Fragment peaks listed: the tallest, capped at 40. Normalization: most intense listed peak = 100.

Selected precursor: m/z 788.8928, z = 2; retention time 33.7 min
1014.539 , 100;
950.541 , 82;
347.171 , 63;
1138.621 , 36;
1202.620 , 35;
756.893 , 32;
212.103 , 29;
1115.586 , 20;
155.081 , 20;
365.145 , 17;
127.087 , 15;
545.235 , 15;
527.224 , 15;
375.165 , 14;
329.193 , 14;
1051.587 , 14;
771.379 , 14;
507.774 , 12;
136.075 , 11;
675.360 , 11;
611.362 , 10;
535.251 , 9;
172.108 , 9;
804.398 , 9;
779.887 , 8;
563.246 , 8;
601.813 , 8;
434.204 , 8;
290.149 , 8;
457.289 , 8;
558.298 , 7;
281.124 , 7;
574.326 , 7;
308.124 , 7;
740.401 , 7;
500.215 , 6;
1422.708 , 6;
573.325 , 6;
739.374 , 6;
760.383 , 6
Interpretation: GPGYSTPLEAM(+15.99)KGPR
Conf.: almost certain, 99%
Molecular formula: C68H109N19O22S; Calculated mass: 1575.7715 Da; Error: -0.3 ppm; Intensity explained: 86%; Bond coverage: 10 of 14; Protein match: Methanethiol oxidase (SELENBP1, Q13228); Organism: Homo sapiens; Measured neutral mass: 1575.771 Da; Stretches of unproven order: P7-L8, A10-M11, G13-R15
Peak annotations:
1014.539 , 100 <y9>;
950.541 , 82 <y9-CH4SO>;
347.171 , 63 <a4>;
1138.621 , 36 <y11-CH4SO>;
1202.620 , 35 <y11>;
756.893 , 32 <precursor-CH4SO++>;
212.103 , 29 <b3>;
1115.586 , 20 <y10>;
155.081 , 20 <b2>;
365.145 , 17 <?>;
127.087 , 15 <a2>;
545.235 , 15 <b6-H2O>;
527.224 , 15 <?>;
375.165 , 14 <b4>;
329.193 , 14 <y3>;
1051.587 , 14 <y10-CH4SO>;
771.379 , 14 <?>;
507.774 , 12 <y9++>;
136.075 , 11 <Imm-Y>;
675.360 , 11 <y6>;
611.362 , 10 <y6-CH4SO>;
535.251 , 9 <a6>;
172.108 , 9 <?>;
804.398 , 9 <y7>;
779.887 , 8 <precursor-H2O++>;
563.246 , 8 <b6>;
601.813 , 8 <y11++>;
434.204 , 8 <?>;
290.149 , 8 <?>;
457.289 , 8 <y4>;
558.298 , 7 <y10++>;
281.124 , 7 <?>;
574.326 , 7 <?>;
308.124 , 7 <GYS internal>;
740.401 , 7 <y7-CH4SO>;
500.215 , 6 <?>;
1422.708 , 6 <y13>;
573.325 , 6 <?>;
739.374 , 6 <?>;
760.383 , 6 <y14++>

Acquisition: The sample under study is from Homo sapiens. Fragmentation mode: HCD.